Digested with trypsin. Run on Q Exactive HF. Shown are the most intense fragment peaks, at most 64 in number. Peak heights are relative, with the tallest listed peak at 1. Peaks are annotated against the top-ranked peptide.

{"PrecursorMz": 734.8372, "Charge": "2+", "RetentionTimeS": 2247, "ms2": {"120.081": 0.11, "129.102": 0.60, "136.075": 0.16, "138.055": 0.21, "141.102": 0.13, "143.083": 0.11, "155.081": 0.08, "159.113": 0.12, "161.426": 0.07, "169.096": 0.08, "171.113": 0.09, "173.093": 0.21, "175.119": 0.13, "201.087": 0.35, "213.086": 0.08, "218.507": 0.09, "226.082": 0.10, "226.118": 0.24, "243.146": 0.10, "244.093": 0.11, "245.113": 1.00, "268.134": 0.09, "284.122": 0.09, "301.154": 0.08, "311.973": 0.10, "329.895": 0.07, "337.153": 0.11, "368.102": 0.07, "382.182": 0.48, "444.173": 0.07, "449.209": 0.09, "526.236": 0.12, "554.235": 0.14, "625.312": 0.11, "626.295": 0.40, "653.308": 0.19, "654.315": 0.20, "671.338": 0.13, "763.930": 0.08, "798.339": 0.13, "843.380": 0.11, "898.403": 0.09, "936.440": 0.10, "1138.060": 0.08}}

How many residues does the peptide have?
13 residues in total.

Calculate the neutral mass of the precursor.
The expression (m/z − 1.00728) × 2 evaluates to 1467.660 Da.

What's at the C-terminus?
E = glutamate.

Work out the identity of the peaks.
245.11: y2 +PE, 626.30: y5 +PFH, 798.34: y7 +GD, 449.21: y8++ +V, 201.09: b2 +AE, 444.17: b4 +EN, 671.34: b6 +KV, 843.38: b8 +GD, 654.32: b6-NH3, 173.09: a2, 120.08: immonium F

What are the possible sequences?
AEENKVGDPFHPE (confidence 99%)

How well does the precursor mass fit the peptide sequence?
Since the calculated m/z is 734.8388, the error works out to -2.2 ppm.